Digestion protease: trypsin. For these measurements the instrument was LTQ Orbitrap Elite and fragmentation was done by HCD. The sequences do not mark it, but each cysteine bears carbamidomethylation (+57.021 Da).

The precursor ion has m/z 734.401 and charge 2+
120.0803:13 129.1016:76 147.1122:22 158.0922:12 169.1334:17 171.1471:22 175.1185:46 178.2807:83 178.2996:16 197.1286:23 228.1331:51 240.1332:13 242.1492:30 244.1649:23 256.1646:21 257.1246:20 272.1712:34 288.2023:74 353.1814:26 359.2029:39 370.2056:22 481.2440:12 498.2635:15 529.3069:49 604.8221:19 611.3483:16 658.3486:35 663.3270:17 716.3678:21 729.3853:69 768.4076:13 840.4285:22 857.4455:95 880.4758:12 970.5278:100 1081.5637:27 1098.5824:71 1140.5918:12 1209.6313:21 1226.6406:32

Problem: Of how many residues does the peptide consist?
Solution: Its length is 14 residues.

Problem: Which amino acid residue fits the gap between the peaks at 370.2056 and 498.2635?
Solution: The observed gap, 128.0579, agrees with the residue mass of glutamine (Q), 128.0586.

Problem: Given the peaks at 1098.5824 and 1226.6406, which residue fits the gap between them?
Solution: Here the gap is 128.0582, a match for glutamine (Q) with its residue mass of 128.0586.

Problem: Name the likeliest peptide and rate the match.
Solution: AAVQQLQAEGLSPR (99%)

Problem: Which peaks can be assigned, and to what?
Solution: {"y1": 175.1185, "y2": 272.1712, "y3": 359.2029, "y5": 529.3069, "y6": 658.3486, "y7": 729.3853, "y8": 857.4455, "y9": 970.5278, "y10": 1098.5824, "y11": 1226.6406, "b3": 242.1492, "b4": 370.2056, "b5": 498.2635, "b6": 611.3483, "y1-NH3": 158.0922, "y10-NH3": 1081.5637, "y11-NH3": 1209.6313, "y11-H2O(2+)": 604.8221, "b4-NH3": 353.1814, "b5-NH3": 481.2440, "VQ internal": 228.1331, "QQ internal": 257.1246}

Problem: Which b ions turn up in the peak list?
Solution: b3, b4, b5 and b6.

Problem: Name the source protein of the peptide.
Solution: Carbonyl reductase [NADPH] 3 (Cbr3, Q8K354), residues 45 to 58.

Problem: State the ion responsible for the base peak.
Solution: m/z 970.5278, ion y9, the last 9 residues (LQAEGLSPR), charge 1+.